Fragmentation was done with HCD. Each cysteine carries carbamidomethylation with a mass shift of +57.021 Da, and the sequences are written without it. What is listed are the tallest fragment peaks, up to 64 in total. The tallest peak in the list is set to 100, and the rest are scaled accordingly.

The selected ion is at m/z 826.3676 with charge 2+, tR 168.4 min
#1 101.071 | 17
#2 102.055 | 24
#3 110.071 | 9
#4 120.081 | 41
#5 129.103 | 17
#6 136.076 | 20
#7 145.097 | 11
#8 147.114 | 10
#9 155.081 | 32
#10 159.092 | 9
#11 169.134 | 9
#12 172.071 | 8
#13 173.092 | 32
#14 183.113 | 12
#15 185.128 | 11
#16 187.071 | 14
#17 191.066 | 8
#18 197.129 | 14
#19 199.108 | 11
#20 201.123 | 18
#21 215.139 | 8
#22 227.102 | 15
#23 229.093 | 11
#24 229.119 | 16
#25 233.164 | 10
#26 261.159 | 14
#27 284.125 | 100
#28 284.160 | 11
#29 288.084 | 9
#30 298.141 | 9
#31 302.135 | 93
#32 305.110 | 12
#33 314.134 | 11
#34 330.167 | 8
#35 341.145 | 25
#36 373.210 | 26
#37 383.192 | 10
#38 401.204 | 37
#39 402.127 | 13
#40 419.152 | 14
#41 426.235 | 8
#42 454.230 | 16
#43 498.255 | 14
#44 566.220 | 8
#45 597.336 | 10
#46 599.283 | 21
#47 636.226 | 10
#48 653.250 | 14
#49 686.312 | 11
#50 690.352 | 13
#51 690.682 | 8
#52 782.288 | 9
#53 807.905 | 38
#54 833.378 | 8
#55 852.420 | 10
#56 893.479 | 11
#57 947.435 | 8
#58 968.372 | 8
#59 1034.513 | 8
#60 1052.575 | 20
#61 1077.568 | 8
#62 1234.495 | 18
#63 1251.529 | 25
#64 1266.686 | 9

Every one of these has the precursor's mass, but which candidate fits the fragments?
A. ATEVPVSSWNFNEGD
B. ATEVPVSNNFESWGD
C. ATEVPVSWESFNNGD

Answer: C, ATEVPVSWESFNNGD. Per candidate, the matched b and y ions number 7 for A, 7 for B and 12 for C.

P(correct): 0.99
Ions assigned:
mz,ion
102.055,imm. E
120.081,imm. F
145.097,a2
155.081,b2-H2O
159.092,imm. W
169.134,int. VP-CO
172.071,int. NG
173.092,b2
191.066,y2
197.129,int. VP
201.123,int. EV-CO
229.093,int. NN
229.119,int. EV
284.125,b3-H2O
284.160,int. PVS
288.084,y3-NH3
302.135,b3
305.110,y3
330.167,int. TEV
373.210,a4
383.192,b4-H2O
401.204,b4
402.127,y4-NH3
419.152,y4
498.255,b5
566.220,y5
599.283,int. PVSWE
636.226,y6-NH3
653.250,y6
686.312,int. PVSWES
782.288,y7
852.420,b8-H2O
968.372,y8
1234.495,y11-NH3
1251.529,y11